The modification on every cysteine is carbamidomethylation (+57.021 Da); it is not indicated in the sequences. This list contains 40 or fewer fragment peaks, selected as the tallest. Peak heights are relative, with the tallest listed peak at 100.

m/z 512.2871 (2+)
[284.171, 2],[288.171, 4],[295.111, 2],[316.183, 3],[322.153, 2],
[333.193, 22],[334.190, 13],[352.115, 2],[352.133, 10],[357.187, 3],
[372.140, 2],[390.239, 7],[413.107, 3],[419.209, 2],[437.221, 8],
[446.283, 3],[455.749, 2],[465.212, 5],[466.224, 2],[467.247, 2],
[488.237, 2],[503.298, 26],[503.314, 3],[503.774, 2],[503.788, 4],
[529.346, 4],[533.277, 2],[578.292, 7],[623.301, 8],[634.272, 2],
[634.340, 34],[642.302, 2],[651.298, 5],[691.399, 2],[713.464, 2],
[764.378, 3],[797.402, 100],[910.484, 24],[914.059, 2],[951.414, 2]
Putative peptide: LLYMGLWK 99%
PTMs: none
Formula: C51H78N10O10S
Calculated monoisotopic mass: 1022.5623 Da
Bonds covered: 6 of 7
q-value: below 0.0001
From protein: NAD(+) diphosphatase (CCNA_00267, A0A0H3C5J2)
Location: 82-89
Measured neutral mass: 1022.560 Da
Fragment matches: y6 at 797.402, y5 at 634.340, y4 at 503.298, y7 at 910.484, y2 at 333.193, int. YMG at 352.133, b3 at 390.239, y3 at 446.283, y7^2 at 455.749, int. MGLW at 488.237, prec-NH3^2 at 503.774, int. YM at 295.111

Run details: The sample comes from Caulobacter vibrioides NA1000. Sample details: strain: NA1000; material: whole cells. Cleaved with trypsin. Measured on timsTOF Pro.